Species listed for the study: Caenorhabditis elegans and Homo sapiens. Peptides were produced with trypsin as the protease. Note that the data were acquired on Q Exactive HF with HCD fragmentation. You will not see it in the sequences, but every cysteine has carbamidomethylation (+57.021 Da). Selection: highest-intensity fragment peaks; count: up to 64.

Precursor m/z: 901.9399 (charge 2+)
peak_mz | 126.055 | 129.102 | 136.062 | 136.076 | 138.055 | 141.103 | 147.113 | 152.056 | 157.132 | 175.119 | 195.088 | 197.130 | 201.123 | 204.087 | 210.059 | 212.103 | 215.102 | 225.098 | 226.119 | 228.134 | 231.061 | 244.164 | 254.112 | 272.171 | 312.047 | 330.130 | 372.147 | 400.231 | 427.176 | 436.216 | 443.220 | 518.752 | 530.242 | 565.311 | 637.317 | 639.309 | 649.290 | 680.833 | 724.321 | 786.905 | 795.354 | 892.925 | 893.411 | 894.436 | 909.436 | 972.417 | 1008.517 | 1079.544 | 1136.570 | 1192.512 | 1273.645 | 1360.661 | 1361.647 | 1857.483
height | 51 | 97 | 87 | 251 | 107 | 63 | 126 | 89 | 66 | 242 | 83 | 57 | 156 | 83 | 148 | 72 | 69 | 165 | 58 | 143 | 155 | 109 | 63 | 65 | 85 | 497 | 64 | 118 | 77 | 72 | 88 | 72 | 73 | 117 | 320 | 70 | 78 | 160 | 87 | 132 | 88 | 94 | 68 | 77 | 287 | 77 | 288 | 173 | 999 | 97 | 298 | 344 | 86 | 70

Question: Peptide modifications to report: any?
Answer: No.

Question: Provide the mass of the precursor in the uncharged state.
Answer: Subtract 1.00728 from the m/z and multiply the result by 2: 1801.865 Da.

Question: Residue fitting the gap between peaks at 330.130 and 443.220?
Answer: Spacing 113.090 -> leucine or isoleucine (L/I), residue mass 113.084.

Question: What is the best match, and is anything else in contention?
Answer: DDVLSHGAVTNEYLNR
Probability correct: 99%
Other contenders: n/a

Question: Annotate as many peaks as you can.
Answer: y10 = 1136.570 | b3 = 330.130 | y12 = 1360.661 | y11^2 = 637.317 | y11 = 1273.645 | y8 = 1008.517 | y7 = 909.436 | imm(Y) = 136.076 | y1 = 175.119 | y9 = 1079.544 | SH internal = 225.098 | y12^2 = 680.833 | LS internal = 201.123 | b2 = 231.061 | LN internal = 228.134 | y14^2 = 786.905 | y4 = 565.311 | parent-18^2 = 892.925 | b4 = 443.220 | b8 = 795.354 | b7 = 724.321 | HG internal = 195.088 | b6-18 = 649.290 | b9 = 894.436 | b5 = 530.242 | DV internal = 215.102 | parent-17^2 = 893.411

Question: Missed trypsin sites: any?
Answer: No missed sites.

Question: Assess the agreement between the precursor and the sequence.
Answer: Calc. m/z 901.9370, error +3.2 ppm.

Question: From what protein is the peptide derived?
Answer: glutamate synthase (NADH) (CELE_W07E11.1, K8F7V7, Caenorhabditis elegans), residues 458 to 473.